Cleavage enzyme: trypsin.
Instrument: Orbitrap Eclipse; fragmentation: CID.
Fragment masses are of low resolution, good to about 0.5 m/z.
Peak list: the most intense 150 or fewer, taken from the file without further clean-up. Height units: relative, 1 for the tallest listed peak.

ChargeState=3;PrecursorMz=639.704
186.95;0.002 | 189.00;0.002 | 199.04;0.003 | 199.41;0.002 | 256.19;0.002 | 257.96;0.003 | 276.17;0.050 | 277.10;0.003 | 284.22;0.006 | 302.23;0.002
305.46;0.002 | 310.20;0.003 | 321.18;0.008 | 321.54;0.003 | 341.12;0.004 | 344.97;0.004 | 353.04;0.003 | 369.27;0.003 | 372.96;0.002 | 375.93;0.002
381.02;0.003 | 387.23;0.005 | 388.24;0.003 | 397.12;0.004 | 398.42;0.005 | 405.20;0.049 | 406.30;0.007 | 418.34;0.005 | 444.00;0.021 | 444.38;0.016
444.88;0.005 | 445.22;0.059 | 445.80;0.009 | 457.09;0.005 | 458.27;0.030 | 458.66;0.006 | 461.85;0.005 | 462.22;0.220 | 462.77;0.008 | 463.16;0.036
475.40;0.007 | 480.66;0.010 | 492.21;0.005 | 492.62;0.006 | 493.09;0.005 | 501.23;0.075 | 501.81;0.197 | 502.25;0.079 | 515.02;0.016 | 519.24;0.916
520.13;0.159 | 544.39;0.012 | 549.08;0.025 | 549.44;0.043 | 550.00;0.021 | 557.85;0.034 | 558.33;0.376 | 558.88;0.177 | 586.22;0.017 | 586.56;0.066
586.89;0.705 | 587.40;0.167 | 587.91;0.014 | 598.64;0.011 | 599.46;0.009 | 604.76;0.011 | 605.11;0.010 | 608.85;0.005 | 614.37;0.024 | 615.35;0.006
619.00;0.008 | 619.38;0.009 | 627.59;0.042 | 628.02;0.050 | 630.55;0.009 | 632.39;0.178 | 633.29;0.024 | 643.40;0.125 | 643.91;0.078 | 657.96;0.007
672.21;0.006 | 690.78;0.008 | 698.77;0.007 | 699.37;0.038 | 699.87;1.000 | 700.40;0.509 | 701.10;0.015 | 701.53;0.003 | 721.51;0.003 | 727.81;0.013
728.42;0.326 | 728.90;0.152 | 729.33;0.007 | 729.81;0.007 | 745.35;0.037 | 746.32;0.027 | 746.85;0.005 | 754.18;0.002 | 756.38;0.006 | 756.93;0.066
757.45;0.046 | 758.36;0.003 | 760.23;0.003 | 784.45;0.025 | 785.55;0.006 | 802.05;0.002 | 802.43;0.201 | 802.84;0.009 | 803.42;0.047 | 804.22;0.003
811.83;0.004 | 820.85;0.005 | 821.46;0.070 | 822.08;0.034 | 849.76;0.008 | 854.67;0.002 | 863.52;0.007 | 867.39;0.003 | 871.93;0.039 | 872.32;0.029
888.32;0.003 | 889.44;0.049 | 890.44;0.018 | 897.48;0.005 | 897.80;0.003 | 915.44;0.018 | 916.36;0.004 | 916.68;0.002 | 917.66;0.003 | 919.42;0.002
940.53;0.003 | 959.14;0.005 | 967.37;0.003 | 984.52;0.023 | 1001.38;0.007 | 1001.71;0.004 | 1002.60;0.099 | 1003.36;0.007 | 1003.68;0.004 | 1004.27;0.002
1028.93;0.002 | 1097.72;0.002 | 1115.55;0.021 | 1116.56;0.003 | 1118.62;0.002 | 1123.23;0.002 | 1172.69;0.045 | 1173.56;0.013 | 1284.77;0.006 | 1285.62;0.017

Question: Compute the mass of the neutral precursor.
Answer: Evaluating 3 × (m/z − 1.00728) gives 1916.090 Da.

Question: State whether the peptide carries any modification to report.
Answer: Yes. What should be reported: a TMTpro tag on the N-terminus.

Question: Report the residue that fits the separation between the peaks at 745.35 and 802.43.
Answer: Gap: 57.08 | Match: glycine (G) | Residue mass: 57.02

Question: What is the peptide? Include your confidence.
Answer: (tmtpro)-IVNEELIGILGGETR - 0.99

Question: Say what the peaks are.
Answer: 276.17 y2, 405.20 y3, 462.22 y4, 519.24 y5, 632.39 y6, 745.35 y7, 802.43 y8, 458.27 y9++, 889.44 b5, 1002.60 b6, 501.81 b6++, 1115.55 b7, 558.33 b7++, 1172.69 b8, 586.89 b8++, 643.40 b9++, 699.87 b10++, 728.42 b11++, 756.93 b12++, 821.46 b13++, 871.93 b14++, 501.23 y5-H2O, 502.25 y5-NH3, 784.45 y8-H2O, 984.52 b6-H2O, 549.44 b7-H2O++, 406.30 y3 13C, 520.13 y5 13C, 633.29 y6 13C, 785.55 y8-H2O 13C, 890.44 b5 13C, 1116.56 b7 13C, 1173.56 b8 13C

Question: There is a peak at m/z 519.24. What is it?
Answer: m/z: 519.24 | Ion: y5 | Description: the last 5 residues (GGETR), charge 1+